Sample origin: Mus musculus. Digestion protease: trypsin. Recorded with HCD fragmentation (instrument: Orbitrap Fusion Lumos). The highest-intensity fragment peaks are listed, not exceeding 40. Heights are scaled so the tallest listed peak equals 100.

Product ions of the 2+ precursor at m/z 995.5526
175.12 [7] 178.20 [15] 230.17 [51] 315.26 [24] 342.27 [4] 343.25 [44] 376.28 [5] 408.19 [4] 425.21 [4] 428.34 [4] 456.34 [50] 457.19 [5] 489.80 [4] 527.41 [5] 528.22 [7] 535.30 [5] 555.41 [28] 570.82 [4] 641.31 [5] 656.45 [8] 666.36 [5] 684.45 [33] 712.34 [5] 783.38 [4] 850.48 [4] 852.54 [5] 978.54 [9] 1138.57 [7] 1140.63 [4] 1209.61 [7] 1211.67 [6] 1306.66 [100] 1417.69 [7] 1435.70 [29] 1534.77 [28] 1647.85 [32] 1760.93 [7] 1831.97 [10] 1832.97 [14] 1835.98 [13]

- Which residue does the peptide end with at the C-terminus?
  Arginine [R].

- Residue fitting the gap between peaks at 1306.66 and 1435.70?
  A residue mass of 129.04, that of glutamate (E), matches the observed gap of 129.04.

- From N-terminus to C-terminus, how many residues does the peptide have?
  17 residues long.

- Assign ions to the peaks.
  1306.66 y13; 230.17 tag ion; 456.34 b2; 343.25 b1; 684.45 b4; 1647.85 y16; 1435.70 y14; 555.41 b3; 1534.77 y15; 315.26 a1; 978.54 y10; 656.45 a4; 1417.69 y14-H2O; 1138.57 y11; 175.12 y1; 528.22 internal PAC[Carbamidomethyl]GAA; 1209.61 y12; 1211.67 b10; 527.41 a3; 457.19 internal PAC[Carbamidomethyl]GA; 852.54 b6; 666.36 y6; 850.48 y8; 425.21 y3; 428.34 a2; 408.19 y3-NH3; 1140.63 b9

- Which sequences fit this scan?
  * [TMT6plex]-ILVEPAC[Carbamidomethyl]GAALAAVYSR 99%

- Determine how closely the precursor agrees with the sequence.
  Calculated m/z: 995.5533; error: -0.7 ppm.

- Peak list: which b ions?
  b1, b2, b3, b4, b6, b9 and b10.